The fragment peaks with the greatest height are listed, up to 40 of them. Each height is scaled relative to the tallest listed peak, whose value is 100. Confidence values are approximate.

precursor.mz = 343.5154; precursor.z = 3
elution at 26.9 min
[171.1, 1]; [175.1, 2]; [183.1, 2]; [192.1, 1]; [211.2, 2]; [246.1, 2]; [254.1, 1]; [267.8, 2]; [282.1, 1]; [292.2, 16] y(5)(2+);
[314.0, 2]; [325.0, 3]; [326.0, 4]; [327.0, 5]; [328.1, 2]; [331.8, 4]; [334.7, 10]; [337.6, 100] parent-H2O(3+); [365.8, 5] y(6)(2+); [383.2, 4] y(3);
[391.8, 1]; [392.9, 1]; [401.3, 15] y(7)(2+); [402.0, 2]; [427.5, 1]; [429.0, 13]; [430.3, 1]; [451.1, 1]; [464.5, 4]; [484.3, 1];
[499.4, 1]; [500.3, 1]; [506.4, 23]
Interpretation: QVAFAEHAR
Chance of being right: 99%
Also possible: n/a
Formula: C45H69N15O13
Calculated mass: 1027.5199 Da
Error: +4.3 ppm
Intensity explained: 60%
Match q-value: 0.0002
Taxon: Acidithiobacillus caldus
Residues whose order the peaks leave open: Q1-V2, A5-E6, H7-R9

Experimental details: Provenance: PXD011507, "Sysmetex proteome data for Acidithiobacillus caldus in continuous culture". Organism: Acidithiobacillus caldus. The sample: strain: DSM 8584; genome: GCF_000175575.2; setting: axenic continuous culture, 38 °C; medium: Mackintosh basal salt medium with 5 mM potassium tetrathionate, pH 2.0. The sample was digested using trypsin. How were the spectra acquired? On LTQ Orbitrap Elite, using CID. Fragment m/z values are accurate only to about 0.5.